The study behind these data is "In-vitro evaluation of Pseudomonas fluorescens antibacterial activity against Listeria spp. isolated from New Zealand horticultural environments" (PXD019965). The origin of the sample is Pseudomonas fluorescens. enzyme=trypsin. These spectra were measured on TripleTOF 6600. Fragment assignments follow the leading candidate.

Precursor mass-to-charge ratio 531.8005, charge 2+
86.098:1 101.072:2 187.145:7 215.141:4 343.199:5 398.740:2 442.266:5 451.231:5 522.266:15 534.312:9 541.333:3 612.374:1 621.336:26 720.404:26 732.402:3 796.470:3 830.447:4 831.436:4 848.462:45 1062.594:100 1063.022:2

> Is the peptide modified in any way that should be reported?
Modifications to report: none.

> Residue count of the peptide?
9 amino acid residues.

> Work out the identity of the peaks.
451.231: y3
522.266: y4
621.336: y5
720.404: y6
848.462: y7
215.141: b2
343.199: b3
442.266: b4
541.333: b5
612.374: b6
830.447: y7-H2O
831.436: y7-NH3
187.145: a2
1062.594: parent
86.098: immonium L/I
101.072: immonium Q

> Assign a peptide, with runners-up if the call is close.
TLQVVAFER, 99%

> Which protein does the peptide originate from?
Ribosome-recycling factor (frr, Q3KHA9), residues 64 to 72.